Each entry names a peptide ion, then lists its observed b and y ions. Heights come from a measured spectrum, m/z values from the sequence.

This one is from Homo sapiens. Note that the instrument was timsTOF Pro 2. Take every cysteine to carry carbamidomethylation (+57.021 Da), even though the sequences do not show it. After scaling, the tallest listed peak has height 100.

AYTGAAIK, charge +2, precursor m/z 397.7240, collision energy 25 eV
402.2711 84 y4
459.2926 100 y5
464.2140 86 b5
560.3402 85 y6
723.4036 67 y7

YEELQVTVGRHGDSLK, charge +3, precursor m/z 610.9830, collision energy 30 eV
293.1132 57 b2
347.2289 16 y3
422.1558 45 b3
535.2399 26 b4
535.2911 28 y10++
584.8253 52 y11++
588.3064 45 b10++
648.8546 65 y12++
656.3362 46 y6
663.2985 41 b5
705.3966 65 y13++
742.8600 100 b13++
762.3668 7 b6
769.9179 92 y14++
786.3761 48 b14++
812.4373 41 y7
834.4392 66 y15++
869.4588 18 y8
968.5272 35 y9
1069.5748 72 y10
1168.6433 17 y11

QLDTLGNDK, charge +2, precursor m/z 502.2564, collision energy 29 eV
262.1397 51 y2
357.1768 30 b3
376.1827 20 y3
433.2041 77 y4
546.2882 26 y5
628.3301 13 b6
647.3359 32 y6
762.3629 100 y7
875.4469 33 y8

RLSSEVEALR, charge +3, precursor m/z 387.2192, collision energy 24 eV
357.2245 23 b3
359.2401 74 y3
444.2565 28 b4
488.2827 70 y4
573.2991 100 b5
587.3511 44 y5
672.3675 55 b6

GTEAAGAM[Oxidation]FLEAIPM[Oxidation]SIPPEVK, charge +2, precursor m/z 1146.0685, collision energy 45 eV
430.1932 59 b5
558.2518 33 b7
569.3293 100 y5
682.4134 45 y6
705.2872 21 b8
769.4454 18 y7
852.3557 15 b9
965.4397 33 b10
1013.5336 52 y9
1094.4823 14 b11
1126.6177 30 y10
1165.5194 8 b12
1197.6548 38 y11
1278.6035 67 b13
1326.6974 29 y12